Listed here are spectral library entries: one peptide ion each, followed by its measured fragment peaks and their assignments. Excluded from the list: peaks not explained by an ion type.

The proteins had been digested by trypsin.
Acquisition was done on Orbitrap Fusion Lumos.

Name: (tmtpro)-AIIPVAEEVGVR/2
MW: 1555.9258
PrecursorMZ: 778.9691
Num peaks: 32
175.1185 18 y1
268.1641 2 internal PVA
305.2133 13 tag ion
314.1818 6 y3-NH3
330.1279 4 internal AEE
331.2084 6 y3
348.2563 12 a1
376.2511 62 b1
397.2076 5 internal PVAE
413.2492 4 y4-NH3
430.2758 29 y4
461.3394 8 a2
489.3355 69 b2
526.2502 13 internal PVAEE
559.3187 19 y5
574.4249 6 a3
602.4189 77 b3
625.3183 7 internal PVAEEV
759.3975 6 y7
798.5427 11 b5
858.4676 4 y8
869.5774 8 b6
937.5099 3 y9-H2O
938.4991 6 y9-NH3
955.5181 100 y9
998.6179 4 b7
1051.5826 3 y10-NH3
1068.6021 35 y10
1127.6597 12 b8
1181.6871 34 y11
1226.7227 3 b9
1283.7439 4 b10
P(correct): 0.99

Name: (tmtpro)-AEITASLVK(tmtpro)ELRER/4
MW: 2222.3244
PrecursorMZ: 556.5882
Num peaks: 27
175.1188 24 y1
287.1766 38 y4++
304.1608 9 y2
305.2142 12 tag ion
376.2510 34 b1
449.6184 7 y8+++
477.3004 9 a2
478.6297 10 y9+++
502.3082 16 y10+++
505.2939 100 b2
552.0848 20 precursor-H2O++++
559.3364 13 y6-NH3++
618.3790 60 b3
701.4138 14 b4-H2O
708.9274 24 y9-NH3++
717.4407 57 y9++
719.4244 22 b4
744.4473 21 y10-NH3++
752.9595 60 y10++
794.9728 34 y11-NH3++
803.4828 66 y11++
825.9983 7 b10++
851.5091 7 y12-NH3++
859.4800 12 b6-H2O
860.0259 34 y12++
877.4898 9 b6
924.5433 35 y13++
P(correct): 0.99

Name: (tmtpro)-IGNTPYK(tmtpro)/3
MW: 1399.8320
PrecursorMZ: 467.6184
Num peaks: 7
305.2136 40 tag ion
418.2995 33 b1
451.3216 100 y1
475.3189 28 b2
589.3633 50 b3
614.3858 52 y2
711.4408 31 y3
P(correct): 0.99